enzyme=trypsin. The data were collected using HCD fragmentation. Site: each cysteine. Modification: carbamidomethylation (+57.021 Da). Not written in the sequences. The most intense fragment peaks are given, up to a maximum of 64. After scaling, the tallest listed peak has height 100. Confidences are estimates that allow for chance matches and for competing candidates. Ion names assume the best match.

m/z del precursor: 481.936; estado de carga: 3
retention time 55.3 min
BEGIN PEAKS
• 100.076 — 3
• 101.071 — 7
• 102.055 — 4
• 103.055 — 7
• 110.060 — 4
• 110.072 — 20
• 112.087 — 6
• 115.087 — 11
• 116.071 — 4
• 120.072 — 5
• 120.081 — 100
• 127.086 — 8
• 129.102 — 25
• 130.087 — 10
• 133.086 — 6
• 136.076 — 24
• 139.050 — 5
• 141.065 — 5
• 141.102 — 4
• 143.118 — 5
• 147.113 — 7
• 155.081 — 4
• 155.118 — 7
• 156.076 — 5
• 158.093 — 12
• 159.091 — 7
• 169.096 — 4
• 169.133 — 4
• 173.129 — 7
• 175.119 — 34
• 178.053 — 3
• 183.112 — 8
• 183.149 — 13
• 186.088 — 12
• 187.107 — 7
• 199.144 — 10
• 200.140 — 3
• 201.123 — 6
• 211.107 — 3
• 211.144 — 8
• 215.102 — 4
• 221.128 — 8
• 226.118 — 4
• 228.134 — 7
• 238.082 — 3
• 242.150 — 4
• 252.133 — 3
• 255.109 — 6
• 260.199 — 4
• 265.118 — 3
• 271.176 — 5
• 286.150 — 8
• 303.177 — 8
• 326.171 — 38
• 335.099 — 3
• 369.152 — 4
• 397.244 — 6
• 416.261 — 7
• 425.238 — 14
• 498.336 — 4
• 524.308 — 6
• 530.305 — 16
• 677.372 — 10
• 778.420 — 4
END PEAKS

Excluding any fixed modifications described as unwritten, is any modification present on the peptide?
No.

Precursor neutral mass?
That works out to 1442.786 Da: (m/z − 1.00728) × 3.

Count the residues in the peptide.
A total of 13 residues.

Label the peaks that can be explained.
101.071  imm(Q)
112.087  imm(R-NH3)
120.081  imm(F)
158.093  y1-NH3
175.119  y1
183.149  a2
187.107  internal DV-CO
199.144  internal VV
200.140  internal NL-CO
211.144  b2
215.102  internal DV
228.134  internal NL
242.150  internal LQ
286.150  y2-NH3
303.177  y2
326.171  b3
397.244  a4
416.261  y3
425.238  b4
524.308  b5
530.305  y4
677.372  y5
778.420  y6

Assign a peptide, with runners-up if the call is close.
PLDVVAATFNLQR
Confidence in the match: 99%

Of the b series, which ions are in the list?
b2, b3, b4 and b5.